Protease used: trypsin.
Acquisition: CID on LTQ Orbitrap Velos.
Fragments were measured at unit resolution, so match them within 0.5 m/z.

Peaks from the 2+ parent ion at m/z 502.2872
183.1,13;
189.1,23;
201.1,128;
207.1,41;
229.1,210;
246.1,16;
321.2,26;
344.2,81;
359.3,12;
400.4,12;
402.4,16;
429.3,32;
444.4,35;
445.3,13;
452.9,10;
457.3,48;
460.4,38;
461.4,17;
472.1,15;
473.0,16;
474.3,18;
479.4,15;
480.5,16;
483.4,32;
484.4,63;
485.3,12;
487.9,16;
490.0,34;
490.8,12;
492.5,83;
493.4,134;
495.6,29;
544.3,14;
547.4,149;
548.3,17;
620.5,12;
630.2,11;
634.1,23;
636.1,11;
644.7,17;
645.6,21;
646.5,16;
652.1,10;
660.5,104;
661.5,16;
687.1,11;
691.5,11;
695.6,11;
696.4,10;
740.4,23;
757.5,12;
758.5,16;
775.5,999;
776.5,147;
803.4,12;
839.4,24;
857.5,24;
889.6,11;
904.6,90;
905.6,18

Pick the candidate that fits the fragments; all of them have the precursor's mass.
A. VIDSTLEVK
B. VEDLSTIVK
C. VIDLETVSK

Candidate B. Matching the b and y ions to the spectrum gives 6 for A, 15 for B and 3 for C.

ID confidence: 99%
Peak identities: 460.4 [y4+]; 547.4 [y5+]; 660.5 [y6+]; 775.5 [y7+]; 904.6 [y8+]; 229.1 [b2+]; 344.2 [b3+]; 457.3 [b4+]; 857.5 [b8+]; 740.4 [b7-H2O+]; 839.4 [b8-H2O+]; 201.1 [a2+]; 429.3 [a4+]; 493.4 [p-H2O++]; 548.3 [y5+ iso1]; 661.5 [y6+ iso1]; 776.5 [y7+ iso1]; 905.6 [y8+ iso1]